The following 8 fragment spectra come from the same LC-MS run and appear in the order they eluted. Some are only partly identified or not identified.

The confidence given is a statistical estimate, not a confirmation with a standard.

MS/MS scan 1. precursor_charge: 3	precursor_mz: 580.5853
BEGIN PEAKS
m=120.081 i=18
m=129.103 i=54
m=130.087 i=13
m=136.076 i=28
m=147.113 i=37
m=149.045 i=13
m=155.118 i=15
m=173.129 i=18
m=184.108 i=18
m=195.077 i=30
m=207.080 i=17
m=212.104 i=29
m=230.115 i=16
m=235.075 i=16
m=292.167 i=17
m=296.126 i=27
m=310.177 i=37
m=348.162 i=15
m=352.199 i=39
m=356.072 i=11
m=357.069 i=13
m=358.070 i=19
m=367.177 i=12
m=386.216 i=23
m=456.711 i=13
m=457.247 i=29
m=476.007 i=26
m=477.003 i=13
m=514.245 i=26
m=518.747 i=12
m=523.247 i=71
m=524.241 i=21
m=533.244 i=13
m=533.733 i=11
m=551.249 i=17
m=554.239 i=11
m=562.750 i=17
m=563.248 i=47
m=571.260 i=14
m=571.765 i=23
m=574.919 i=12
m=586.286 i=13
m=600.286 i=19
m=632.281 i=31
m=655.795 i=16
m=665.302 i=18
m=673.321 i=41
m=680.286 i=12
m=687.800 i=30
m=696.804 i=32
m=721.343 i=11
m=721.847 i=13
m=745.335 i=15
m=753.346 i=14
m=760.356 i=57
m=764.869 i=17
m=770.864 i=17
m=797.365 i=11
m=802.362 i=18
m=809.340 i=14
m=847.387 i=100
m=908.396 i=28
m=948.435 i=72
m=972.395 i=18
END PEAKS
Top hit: M(ox)SIEYKYEM(diox)MPNR
Confidence in the match: 45%
Could also be: M(ox)SIEYKYEMM(diox)PNR (40%)
These differ only in where the modification sits.
What each peak is for the first candidate:
BEGIN PEAKS
m=120.081 i=18 [n/a]
m=129.103 i=54 [n/a]
m=130.087 i=13 [n/a]
m=136.076 i=28 [imm(Y)]
m=147.113 i=37 [n/a]
m=149.045 i=13 [n/a]
m=155.118 i=15 [n/a]
m=173.129 i=18 [n/a]
m=184.108 i=18 [n/a]
m=195.077 i=30 [n/a]
m=207.080 i=17 [a2+]
m=212.104 i=29 [n/a]
m=230.115 i=16 [n/a]
m=235.075 i=16 [b2+]
m=292.167 i=17 [n/a]
m=296.126 i=27 [n/a]
m=310.177 i=37 [n/a]
m=348.162 i=15 [b3+]
m=352.199 i=39 [n/a]
m=356.072 i=11 [n/a]
m=357.069 i=13 [n/a]
m=358.070 i=19 [n/a]
m=367.177 i=12 [n/a]
m=386.216 i=23 [y3+]
m=456.711 i=13 [n/a]
m=457.247 i=29 [n/a]
m=476.007 i=26 [n/a]
m=477.003 i=13 [n/a]
m=514.245 i=26 [n/a]
m=518.747 i=12 [n/a]
m=523.247 i=71 [n/a]
m=524.241 i=21 [n/a]
m=533.244 i=13 [n/a]
m=533.733 i=11 [n/a]
m=551.249 i=17 [n/a]
m=554.239 i=11 [n/a]
m=562.750 i=17 [n/a]
m=563.248 i=47 [n/a]
m=571.260 i=14 [n/a]
m=571.765 i=23 [n/a]
m=574.919 i=12 [p-NH3+++]
m=586.286 i=13 [n/a]
m=600.286 i=19 [n/a]
m=632.281 i=31 [y9++]
m=655.795 i=16 [n/a]
m=665.302 i=18 [n/a]
m=673.321 i=41 [n/a]
m=680.286 i=12 [y5+]
m=687.800 i=30 [y10-H2O++]
m=696.804 i=32 [y10++]
m=721.343 i=11 [n/a]
m=721.847 i=13 [n/a]
m=745.335 i=15 [n/a]
m=753.346 i=14 [y11++]
m=760.356 i=57 [n/a]
m=764.869 i=17 [n/a]
m=770.864 i=17 [n/a]
m=797.365 i=11 [n/a]
m=802.362 i=18 [n/a]
m=809.340 i=14 [n/a]
m=847.387 i=100 [n/a]
m=908.396 i=28 [n/a]
m=948.435 i=72 [n/a]
m=972.395 i=18 [y7+]
END PEAKS

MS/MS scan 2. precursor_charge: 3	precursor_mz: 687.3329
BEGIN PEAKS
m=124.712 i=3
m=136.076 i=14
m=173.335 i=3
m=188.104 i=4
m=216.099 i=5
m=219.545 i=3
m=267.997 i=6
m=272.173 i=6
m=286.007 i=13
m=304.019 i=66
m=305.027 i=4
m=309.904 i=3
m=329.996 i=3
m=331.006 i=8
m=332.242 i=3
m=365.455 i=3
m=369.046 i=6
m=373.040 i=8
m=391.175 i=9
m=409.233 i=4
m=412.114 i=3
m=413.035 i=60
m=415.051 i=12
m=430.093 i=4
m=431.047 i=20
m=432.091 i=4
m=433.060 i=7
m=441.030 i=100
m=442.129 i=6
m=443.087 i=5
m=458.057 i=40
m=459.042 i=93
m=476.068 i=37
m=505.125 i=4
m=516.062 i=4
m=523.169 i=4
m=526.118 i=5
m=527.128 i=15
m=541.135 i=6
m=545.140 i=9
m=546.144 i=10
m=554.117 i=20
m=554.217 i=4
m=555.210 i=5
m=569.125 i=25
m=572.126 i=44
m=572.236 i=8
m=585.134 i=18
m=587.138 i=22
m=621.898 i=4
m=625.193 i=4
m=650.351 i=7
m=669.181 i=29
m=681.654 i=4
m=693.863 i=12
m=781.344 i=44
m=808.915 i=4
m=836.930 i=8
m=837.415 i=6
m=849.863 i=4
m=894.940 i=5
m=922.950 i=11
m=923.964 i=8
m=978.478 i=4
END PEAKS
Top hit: NTGN(deam)GTQSSMGSPLTRPTPR
Confidence in the match: 55%
Could also be: NTGNGTQ(deam)SSMGSPLTRPTPR (10%); something unlisted (35%)
These differ only in where the modification sits.
What each peak is for the first candidate:
BEGIN PEAKS
m=124.712 i=3 [n/a]
m=136.076 i=14 [n/a]
m=173.335 i=3 [n/a]
m=188.104 i=4 [a2+]
m=216.099 i=5 [b2+]
m=219.545 i=3 [n/a]
m=267.997 i=6 [n/a]
m=272.173 i=6 [y2+]
m=286.007 i=13 [n/a]
m=304.019 i=66 [n/a]
m=305.027 i=4 [n/a]
m=309.904 i=3 [n/a]
m=329.996 i=3 [n/a]
m=331.006 i=8 [n/a]
m=332.242 i=3 [n/a]
m=365.455 i=3 [n/a]
m=369.046 i=6 [n/a]
m=373.040 i=8 [n/a]
m=391.175 i=9 [n/a]
m=409.233 i=4 [n/a]
m=412.114 i=3 [n/a]
m=413.035 i=60 [n/a]
m=415.051 i=12 [n/a]
m=430.093 i=4 [n/a]
m=431.047 i=20 [n/a]
m=432.091 i=4 [n/a]
m=433.060 i=7 [n/a]
m=441.030 i=100 [n/a]
m=442.129 i=6 [n/a]
m=443.087 i=5 [n/a]
m=458.057 i=40 [n/a]
m=459.042 i=93 [n/a]
m=476.068 i=37 [n/a]
m=505.125 i=4 [n/a]
m=516.062 i=4 [n/a]
m=523.169 i=4 [n/a]
m=526.118 i=5 [n/a]
m=527.128 i=15 [n/a]
m=541.135 i=6 [n/a]
m=545.140 i=9 [n/a]
m=546.144 i=10 [n/a]
m=554.117 i=20 [n/a]
m=554.217 i=4 [n/a]
m=555.210 i=5 [n/a]
m=569.125 i=25 [n/a]
m=572.126 i=44 [n/a]
m=572.236 i=8 [n/a]
m=585.134 i=18 [n/a]
m=587.138 i=22 [n/a]
m=621.898 i=4 [n/a]
m=625.193 i=4 [n/a]
m=650.351 i=7 [y12++]
m=669.181 i=29 [n/a]
m=681.654 i=4 [p-NH3+++]
m=693.863 i=12 [y13++]
m=781.344 i=44 [n/a]
m=808.915 i=4 [n/a]
m=836.930 i=8 [y16++]
m=837.415 i=6 [n/a]
m=849.863 i=4 [n/a]
m=894.940 i=5 [n/a]
m=922.950 i=11 [y18++]
m=923.964 i=8 [n/a]
m=978.478 i=4 [n/a]
END PEAKS

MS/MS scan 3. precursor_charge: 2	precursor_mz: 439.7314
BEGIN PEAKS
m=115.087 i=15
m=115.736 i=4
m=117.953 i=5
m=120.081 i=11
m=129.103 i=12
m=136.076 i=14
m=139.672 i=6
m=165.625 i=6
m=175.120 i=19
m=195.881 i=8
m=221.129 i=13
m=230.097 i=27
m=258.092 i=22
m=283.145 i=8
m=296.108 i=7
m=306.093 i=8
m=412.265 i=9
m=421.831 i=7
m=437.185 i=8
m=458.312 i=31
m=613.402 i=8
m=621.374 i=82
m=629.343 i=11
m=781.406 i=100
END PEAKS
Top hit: PC(cam)YLAVR
Confidence in the match: 98%
PTMs: carbamidomethylation on C2
Chemical formula: C39H63N11O10S
Precursor error: +0.3 ppm
Bonds covered: 4 of 6
What each peak is:
BEGIN PEAKS
m=115.087 i=15 [n/a]
m=115.736 i=4 [n/a]
m=117.953 i=5 [n/a]
m=120.081 i=11 [n/a]
m=129.103 i=12 [n/a]
m=136.076 i=14 [imm(Y)]
m=139.672 i=6 [n/a]
m=165.625 i=6 [n/a]
m=175.120 i=19 [y1+]
m=195.881 i=8 [n/a]
m=221.129 i=13 [n/a]
m=230.097 i=27 [a2+]
m=258.092 i=22 [b2+]
m=283.145 i=8 [n/a]
m=296.108 i=7 [n/a]
m=306.093 i=8 [n/a]
m=412.265 i=9 [n/a]
m=421.831 i=7 [n/a]
m=437.185 i=8 [int. C(cam)YL]
m=458.312 i=31 [y4+]
m=613.402 i=8 [n/a]
m=621.374 i=82 [y5+]
m=629.343 i=11 [n/a]
m=781.406 i=100 [y6+]
END PEAKS

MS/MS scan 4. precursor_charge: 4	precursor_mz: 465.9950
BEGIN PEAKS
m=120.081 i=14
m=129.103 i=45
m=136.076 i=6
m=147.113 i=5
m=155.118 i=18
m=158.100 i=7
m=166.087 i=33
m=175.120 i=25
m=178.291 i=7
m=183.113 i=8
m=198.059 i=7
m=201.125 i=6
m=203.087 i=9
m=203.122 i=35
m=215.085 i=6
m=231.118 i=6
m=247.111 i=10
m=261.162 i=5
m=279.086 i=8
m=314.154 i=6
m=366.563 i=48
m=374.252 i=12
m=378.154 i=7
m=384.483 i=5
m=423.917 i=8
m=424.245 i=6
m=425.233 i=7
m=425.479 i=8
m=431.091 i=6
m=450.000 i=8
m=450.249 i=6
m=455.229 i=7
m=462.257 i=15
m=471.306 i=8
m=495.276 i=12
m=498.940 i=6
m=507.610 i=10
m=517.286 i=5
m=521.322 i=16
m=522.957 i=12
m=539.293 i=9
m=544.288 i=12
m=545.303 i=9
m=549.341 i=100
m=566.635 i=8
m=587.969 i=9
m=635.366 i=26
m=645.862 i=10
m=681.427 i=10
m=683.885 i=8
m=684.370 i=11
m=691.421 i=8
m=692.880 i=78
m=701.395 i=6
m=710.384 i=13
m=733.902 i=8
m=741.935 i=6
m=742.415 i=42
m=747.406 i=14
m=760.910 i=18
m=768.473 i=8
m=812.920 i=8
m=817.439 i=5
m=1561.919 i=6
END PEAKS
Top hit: VMM(ox)VN(deam)GDHRIGIFAKR
Confidence in the match: 70%
Could also be: VM(ox)MVN(deam)GDHRIGIFAKR (25%)
These differ only in where the modification sits.
What each peak is for the first candidate:
BEGIN PEAKS
m=120.081 i=14 [imm(F)]
m=129.103 i=45 [n/a]
m=136.076 i=6 [n/a]
m=147.113 i=5 [n/a]
m=155.118 i=18 [n/a]
m=158.100 i=7 [n/a]
m=166.087 i=33 [n/a]
m=175.120 i=25 [y1+]
m=178.291 i=7 [n/a]
m=183.113 i=8 [n/a]
m=198.059 i=7 [n/a]
m=201.125 i=6 [n/a]
m=203.087 i=9 [n/a]
m=203.122 i=35 [a2+]
m=215.085 i=6 [n/a]
m=231.118 i=6 [b2+]
m=247.111 i=10 [int. M(ox)V]
m=261.162 i=5 [y4++]
m=279.086 i=8 [int. MM(ox)]
m=314.154 i=6 [b3-CH4SO+]
m=366.563 i=48 [y9+++]
m=374.252 i=12 [y3+]
m=378.154 i=7 [b3+]
m=384.483 i=5 [n/a]
m=423.917 i=8 [y11+++]
m=424.245 i=6 [n/a]
m=425.233 i=7 [n/a]
m=425.479 i=8 [n/a]
m=431.091 i=6 [n/a]
m=450.000 i=8 [p-CH4SO++++]
m=450.249 i=6 [p-CH4SO++++ 13C]
m=455.229 i=7 [n/a]
m=462.257 i=15 [y12+++]
m=471.306 i=8 [n/a]
m=495.276 i=12 [y13+++]
m=498.940 i=6 [n/a]
m=507.610 i=10 [n/a]
m=517.286 i=5 [n/a]
m=521.322 i=16 [y4+]
m=522.957 i=12 [n/a]
m=539.293 i=9 [n/a]
m=544.288 i=12 [y14+++]
m=545.303 i=9 [n/a]
m=549.341 i=100 [y9++]
m=566.635 i=8 [n/a]
m=587.969 i=9 [y15+++]
m=635.366 i=26 [y11++]
m=645.862 i=10 [n/a]
m=681.427 i=10 [n/a]
m=683.885 i=8 [n/a]
m=684.370 i=11 [y12-NH3++]
m=691.421 i=8 [y6+]
m=692.880 i=78 [y12++]
m=701.395 i=6 [n/a]
m=710.384 i=13 [n/a]
m=733.902 i=8 [y13-NH3++]
m=741.935 i=6 [n/a]
m=742.415 i=42 [y13++]
m=747.406 i=14 [n/a]
m=760.910 i=18 [n/a]
m=768.473 i=8 [n/a]
m=812.920 i=8 [n/a]
m=817.439 i=5 [n/a]
m=1561.919 i=6 [n/a]
END PEAKS

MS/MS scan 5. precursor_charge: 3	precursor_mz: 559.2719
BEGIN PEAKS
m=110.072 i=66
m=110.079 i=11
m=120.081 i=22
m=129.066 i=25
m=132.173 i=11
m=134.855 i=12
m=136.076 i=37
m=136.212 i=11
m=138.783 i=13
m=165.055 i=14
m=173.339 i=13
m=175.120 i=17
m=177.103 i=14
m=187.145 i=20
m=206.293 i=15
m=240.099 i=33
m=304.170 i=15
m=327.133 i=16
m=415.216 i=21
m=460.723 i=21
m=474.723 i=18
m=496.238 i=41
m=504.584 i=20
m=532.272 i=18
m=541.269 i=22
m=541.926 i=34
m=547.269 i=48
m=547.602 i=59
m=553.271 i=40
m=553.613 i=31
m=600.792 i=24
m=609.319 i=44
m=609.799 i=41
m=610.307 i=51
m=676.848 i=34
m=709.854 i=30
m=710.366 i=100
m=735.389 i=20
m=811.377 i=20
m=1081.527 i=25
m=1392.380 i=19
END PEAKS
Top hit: EQSLHSFHTLFC(pam)R
Confidence in the match: 75%
Could also be: something unlisted (25%)
What each peak is:
BEGIN PEAKS
m=110.072 i=66 [imm(H)]
m=110.079 i=11 [n/a]
m=120.081 i=22 [imm(F)]
m=129.066 i=25 [n/a]
m=132.173 i=11 [n/a]
m=134.855 i=12 [n/a]
m=136.076 i=37 [n/a]
m=136.212 i=11 [n/a]
m=138.783 i=13 [n/a]
m=165.055 i=14 [n/a]
m=173.339 i=13 [n/a]
m=175.120 i=17 [y1+]
m=177.103 i=14 [n/a]
m=187.145 i=20 [n/a]
m=206.293 i=15 [n/a]
m=240.099 i=33 [b2-H2O+]
m=304.170 i=15 [n/a]
m=327.133 i=16 [b3-H2O+]
m=415.216 i=21 [y6-H2O++]
m=460.723 i=21 [n/a]
m=474.723 i=18 [b8-H2O++]
m=496.238 i=41 [y3+]
m=504.584 i=20 [n/a]
m=532.272 i=18 [n/a]
m=541.269 i=22 [y8++]
m=541.926 i=34 [n/a]
m=547.269 i=48 [n/a]
m=547.602 i=59 [n/a]
m=553.271 i=40 [p-H2O+++]
m=553.613 i=31 [n/a]
m=600.792 i=24 [y9-H2O++]
m=609.319 i=44 [y4+]
m=609.799 i=41 [y9++]
m=610.307 i=51 [n/a]
m=676.848 i=34 [n/a]
m=709.854 i=30 [y11++]
m=710.366 i=100 [y5+]
m=735.389 i=20 [n/a]
m=811.377 i=20 [b7-H2O+]
m=1081.527 i=25 [y8+]
m=1392.380 i=19 [n/a]
END PEAKS

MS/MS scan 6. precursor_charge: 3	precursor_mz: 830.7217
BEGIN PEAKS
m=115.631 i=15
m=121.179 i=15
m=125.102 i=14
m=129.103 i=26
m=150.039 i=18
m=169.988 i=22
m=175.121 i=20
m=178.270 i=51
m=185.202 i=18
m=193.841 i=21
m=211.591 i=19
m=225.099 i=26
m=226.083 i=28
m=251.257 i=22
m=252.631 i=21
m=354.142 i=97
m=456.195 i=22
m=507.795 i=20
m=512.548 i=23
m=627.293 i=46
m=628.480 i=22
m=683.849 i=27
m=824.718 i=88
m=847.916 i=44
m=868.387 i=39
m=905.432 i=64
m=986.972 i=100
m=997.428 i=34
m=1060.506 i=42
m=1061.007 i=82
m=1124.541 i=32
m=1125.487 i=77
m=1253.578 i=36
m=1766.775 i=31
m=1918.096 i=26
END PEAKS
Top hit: QNQFYDTQVIKQENE(me)SGYER
Confidence in the match: 45%
Could also be: QNQFYDTQVIKQENESGYE(me)R (40%); something unlisted (15%)
These differ only in where the modification sits.
What each peak is for the first candidate:
BEGIN PEAKS
m=115.631 i=15 [n/a]
m=121.179 i=15 [n/a]
m=125.102 i=14 [n/a]
m=129.103 i=26 [n/a]
m=150.039 i=18 [n/a]
m=169.988 i=22 [n/a]
m=175.121 i=20 [y1+]
m=178.270 i=51 [n/a]
m=185.202 i=18 [n/a]
m=193.841 i=21 [n/a]
m=211.591 i=19 [n/a]
m=225.099 i=26 [b2-H2O+]
m=226.083 i=28 [b2-NH3+]
m=251.257 i=22 [n/a]
m=252.631 i=21 [n/a]
m=354.142 i=97 [b3-NH3+]
m=456.195 i=22 [n/a]
m=507.795 i=20 [n/a]
m=512.548 i=23 [n/a]
m=627.293 i=46 [y10++]
m=628.480 i=22 [n/a]
m=683.849 i=27 [y11++]
m=824.718 i=88 [p-H2O+++]
m=847.916 i=44 [y14++]
m=868.387 i=39 [y7+]
m=905.432 i=64 [y15++]
m=986.972 i=100 [y16++]
m=997.428 i=34 [y8+]
m=1060.506 i=42 [y17++]
m=1061.007 i=82 [y17++ 13C]
m=1124.541 i=32 [y18++]
m=1125.487 i=77 [y9+]
m=1253.578 i=36 [y10+]
m=1766.775 i=31 [n/a]
m=1918.096 i=26 [n/a]
END PEAKS

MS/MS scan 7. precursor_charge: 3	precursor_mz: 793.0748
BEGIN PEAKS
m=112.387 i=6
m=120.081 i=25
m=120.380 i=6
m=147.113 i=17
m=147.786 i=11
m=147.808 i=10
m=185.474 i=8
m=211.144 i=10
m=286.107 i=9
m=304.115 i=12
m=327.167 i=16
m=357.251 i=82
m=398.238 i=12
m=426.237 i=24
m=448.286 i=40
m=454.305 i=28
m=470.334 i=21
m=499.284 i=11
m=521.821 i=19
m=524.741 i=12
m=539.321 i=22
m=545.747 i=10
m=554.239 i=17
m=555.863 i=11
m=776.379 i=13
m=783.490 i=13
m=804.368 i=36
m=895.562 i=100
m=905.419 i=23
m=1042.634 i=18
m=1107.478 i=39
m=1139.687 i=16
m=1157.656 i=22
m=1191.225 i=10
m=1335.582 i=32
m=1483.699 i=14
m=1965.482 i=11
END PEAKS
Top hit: GTRE(me)C(cam)SVTSDLDFPTQVIPLK
Confidence in the match: 25%
Could also be: GTR(me)EC(cam)SVTSDLDFPTQVIPLK (15%); something unlisted (60%)
These differ only in where the modification sits.
What each peak is for the first candidate:
BEGIN PEAKS
m=112.387 i=6 [n/a]
m=120.081 i=25 [imm(F)]
m=120.380 i=6 [n/a]
m=147.113 i=17 [y1+]
m=147.786 i=11 [n/a]
m=147.808 i=10 [n/a]
m=185.474 i=8 [n/a]
m=211.144 i=10 [int. IP]
m=286.107 i=9 [n/a]
m=304.115 i=12 [int. TSD]
m=327.167 i=16 [int. PTQ]
m=357.251 i=82 [y3+]
m=398.238 i=12 [n/a]
m=426.237 i=24 [int. PTQV]
m=448.286 i=40 [y8++]
m=454.305 i=28 [n/a]
m=470.334 i=21 [y4+]
m=499.284 i=11 [n/a]
m=521.821 i=19 [y9++]
m=524.741 i=12 [n/a]
m=539.321 i=22 [int. PTQVI]
m=545.747 i=10 [n/a]
m=554.239 i=17 [b10++]
m=555.863 i=11 [n/a]
m=776.379 i=13 [n/a]
m=783.490 i=13 [n/a]
m=804.368 i=36 [b7+]
m=895.562 i=100 [y8+]
m=905.419 i=23 [b8+]
m=1042.634 i=18 [y9+]
m=1107.478 i=39 [b10+]
m=1139.687 i=16 [n/a]
m=1157.656 i=22 [y10+]
m=1191.225 i=10 [n/a]
m=1335.582 i=32 [b12+]
m=1483.699 i=14 [n/a]
m=1965.482 i=11 [n/a]
END PEAKS

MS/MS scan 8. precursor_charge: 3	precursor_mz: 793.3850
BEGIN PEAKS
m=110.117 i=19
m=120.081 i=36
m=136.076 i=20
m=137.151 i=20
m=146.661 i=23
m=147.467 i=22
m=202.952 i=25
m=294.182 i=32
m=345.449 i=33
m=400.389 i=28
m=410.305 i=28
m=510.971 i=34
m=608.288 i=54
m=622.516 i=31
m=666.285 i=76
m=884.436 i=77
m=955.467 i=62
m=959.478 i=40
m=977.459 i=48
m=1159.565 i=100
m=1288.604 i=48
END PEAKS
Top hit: DRSSGYPLTIEGFAYLW(diox)SGAR
Confidence in the match: 35%
Could also be: something unlisted (65%)
What each peak is:
BEGIN PEAKS
m=110.117 i=19 [n/a]
m=120.081 i=36 [imm(F)]
m=136.076 i=20 [imm(Y)]
m=137.151 i=20 [n/a]
m=146.661 i=23 [n/a]
m=147.467 i=22 [n/a]
m=202.952 i=25 [n/a]
m=294.182 i=32 [n/a]
m=345.449 i=33 [n/a]
m=400.389 i=28 [n/a]
m=410.305 i=28 [n/a]
m=510.971 i=34 [n/a]
m=608.288 i=54 [y5+]
m=622.516 i=31 [n/a]
m=666.285 i=76 [b6+]
m=884.436 i=77 [y7+]
m=955.467 i=62 [y8+]
m=959.478 i=40 [b9-H2O+]
m=977.459 i=48 [b9+]
m=1159.565 i=100 [y10+]
m=1288.604 i=48 [y11+]
END PEAKS

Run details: Source species: Homo sapiens. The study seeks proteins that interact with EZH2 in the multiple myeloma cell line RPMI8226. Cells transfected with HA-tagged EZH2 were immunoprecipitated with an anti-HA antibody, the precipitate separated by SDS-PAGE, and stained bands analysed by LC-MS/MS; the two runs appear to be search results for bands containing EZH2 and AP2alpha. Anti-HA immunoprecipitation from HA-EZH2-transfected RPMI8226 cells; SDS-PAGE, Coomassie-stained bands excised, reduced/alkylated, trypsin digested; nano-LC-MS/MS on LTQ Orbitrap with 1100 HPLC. Conditions of this sample: strain: RPMI8226; material: myeloma cell line immunoprecipitate; genotype: transfected with HA-EZH2 plasmid; treatment: anti-HA immunoprecipitation (bait HA-EZH2); extract: anti-HA immunoprecipitate, SDS-PAGE gel band, trypsin digest. The proteins had been digested by trypsin. Acquisition: HCD on LTQ Orbitrap.